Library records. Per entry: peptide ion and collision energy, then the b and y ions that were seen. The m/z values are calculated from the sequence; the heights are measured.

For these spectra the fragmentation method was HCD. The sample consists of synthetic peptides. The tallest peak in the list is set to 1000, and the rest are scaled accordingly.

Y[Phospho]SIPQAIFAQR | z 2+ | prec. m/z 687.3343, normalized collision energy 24
<pre>
175.119  20 y1
303.178  20 y2
331.069  70 b2
374.215  50 y3
444.153  30 b3
465.761  1000 y8++
521.283  160 y4
522.303  90 y9++
634.367  60 y5
669.264  10 b5
705.404  80 y6
740.302  30 b6
833.463  20 y7
853.386  40 b7
930.516  660 y8
</pre>

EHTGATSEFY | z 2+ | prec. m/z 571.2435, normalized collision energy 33
<pre>
182.081  1000 y1
267.109  250 b2
329.150  440 y2
368.156  140 b3
407.172  100 b8++
425.178  60 b4
496.215  220 b5
597.263  200 b6
684.295  150 b7
813.337  660 b8
960.406  210 b9
</pre>

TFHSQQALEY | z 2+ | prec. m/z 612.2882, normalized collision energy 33
<pre>
182.081  725 y1
311.124  88 y2
365.169  121 b6++
386.182  209 b3
400.688  121 b7++
424.208  22 y3
457.230  33 b8++
473.214  110 b4
601.273  187 b5
729.331  428 b6
800.369  1000 b7
913.453  396 b8
1042.495  176 b9
</pre>

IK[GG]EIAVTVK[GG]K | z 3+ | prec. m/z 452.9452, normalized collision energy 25
<pre>
147.113  20 y1
243.140  20 b3++
244.663  20 y3++
295.187  150 y4++
335.200  70 b5++
344.721  80 y5++
356.229  30 b2
384.734  30 b6++
389.251  290 y2
435.258  70 b7++
485.272  80 b3
488.319  340 y3
589.367  1000 y4
598.356  190 b4
669.393  890 b5
688.435  220 y5
759.472  40 y6
768.461  220 b6
869.509  40 b7
</pre>

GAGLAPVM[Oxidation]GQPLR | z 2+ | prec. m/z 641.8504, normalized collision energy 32
<pre>
129.066  40 b2
175.119  70 y1
186.087  160 b3
299.171  180 b4
359.189  20 y6++
370.208  110 b5
385.256  130 y3
408.723  30 y7++
457.250  520 y8++
492.768  200 y9++
513.314  20 y4
570.336  110 y5
717.371  160 y6
816.440  80 y7
913.492  1000 y8
984.530  270 y9
1097.614  10 y10
</pre>

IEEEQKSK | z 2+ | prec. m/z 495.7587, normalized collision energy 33
<pre>
147.113  450 y1
234.145  170 y2
243.134  430 b2
310.174  70 y5++
362.240  190 y3
372.177  50 b3
439.217  130 y7++
490.298  160 y4
619.341  220 y5
748.384  1000 y6
844.405  50 b7
877.426  910 y7
</pre>

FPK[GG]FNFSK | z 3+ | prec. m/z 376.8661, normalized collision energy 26
<pre>
147.113  570 y1
191.110  100 y3++
234.145  1000 y2
244.137  50 b3++
245.128  180 b2
374.692  80 b5++
381.213  810 y3
487.266  180 b3
491.261  770 y7++
495.256  380 y4
634.335  150 b4
642.325  640 y5
748.378  180 b5
884.462  70 y6
</pre>

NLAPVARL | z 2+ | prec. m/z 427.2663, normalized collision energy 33
<pre>
228.134  400 b2
278.184  160 y5++
288.203  30 y2
299.171  160 b3
359.240  90 y3
458.309  80 y4
555.361  1000 y5
626.398  620 y6
</pre>

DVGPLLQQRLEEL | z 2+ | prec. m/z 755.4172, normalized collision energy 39
<pre>
132.102  180 y1
215.103  270 b2
261.145  20 y2
272.124  110 b3
369.177  100 b4
482.261  70 b5
595.345  30 b6
619.859  30 y10++
659.372  210 y5
723.404  20 b7
787.431  390 y6
915.489  1000 y7
1028.573  840 y8
1120.647  10 b10
1141.658  270 y9
1238.710  160 y10
1249.690  30 b11
1295.732  200 y11
</pre>

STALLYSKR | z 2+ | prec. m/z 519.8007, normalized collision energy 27
<pre>
175.119  110 y1
189.087  220 b2
260.124  370 b3
303.214  40 y2
333.700  60 y5++
373.208  350 b4
390.246  420 y3
425.761  570 y7++
476.285  190 y8++
486.292  100 b5
553.309  970 y4
649.356  40 b6
666.393  1000 y5
779.477  460 y6
850.515  530 y7
951.562  10 y8
</pre>

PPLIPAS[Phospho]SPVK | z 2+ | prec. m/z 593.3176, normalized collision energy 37
<pre>
147.113  666 y1
195.113  183 b2
246.181  67 y2
308.197  883 b3
343.234  433 y3
383.181  83 y7++
421.281  1000 b4
430.266  117 y4
518.334  50 b5
589.371  83 b6
765.354  117 y7
</pre>